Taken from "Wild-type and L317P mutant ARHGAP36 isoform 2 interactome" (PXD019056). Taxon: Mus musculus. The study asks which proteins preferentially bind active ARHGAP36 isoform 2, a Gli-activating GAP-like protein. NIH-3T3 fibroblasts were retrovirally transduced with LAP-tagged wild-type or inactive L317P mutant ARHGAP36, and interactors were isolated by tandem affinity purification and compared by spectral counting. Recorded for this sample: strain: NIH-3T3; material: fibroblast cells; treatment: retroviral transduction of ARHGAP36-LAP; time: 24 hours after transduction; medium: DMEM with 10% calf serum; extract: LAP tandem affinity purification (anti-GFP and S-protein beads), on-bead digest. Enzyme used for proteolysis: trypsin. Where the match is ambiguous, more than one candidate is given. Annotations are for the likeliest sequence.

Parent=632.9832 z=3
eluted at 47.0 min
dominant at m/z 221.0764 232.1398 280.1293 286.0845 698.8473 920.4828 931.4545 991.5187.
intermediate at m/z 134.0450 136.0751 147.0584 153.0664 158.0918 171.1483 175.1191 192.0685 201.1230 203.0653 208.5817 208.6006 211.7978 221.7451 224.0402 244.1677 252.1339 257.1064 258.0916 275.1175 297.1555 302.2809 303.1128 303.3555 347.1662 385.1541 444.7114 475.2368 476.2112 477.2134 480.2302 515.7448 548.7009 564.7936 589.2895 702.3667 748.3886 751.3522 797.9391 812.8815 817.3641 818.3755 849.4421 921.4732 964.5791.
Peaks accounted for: {"175.1191": "y(1)", "232.1398": "y(2)", "347.1662": "y(3)", "476.2112": "y(4)", "589.2895": "y(5)", "702.3667": "y(6)", "849.4421": "y(7)", "920.4828": "y(8)", "991.5187": "y(9)", "564.7936": "y(10)^2", "698.8473": "y(13)^2", "748.3886": "y(14)^2", "303.1128": "b(2)", "158.0918": "y(1)-NH3", "286.0845": "b(2)-NH3", "385.1541": "b(3)-NH3", "751.3522": "b(7)-H2O", "444.7114": "b(8)-H2O^2", "480.2302": "b(9)-H2O^2", "515.7448": "b(10)-H2O^2", "275.1175": "a(2)"}
Top hit: QC[Propionamide]VVGPNHAAFLLEDGR (confidence 99%)
Mods: propionamide on C2; Precursor mass error: -1.8 ppm; Species: Mus musculus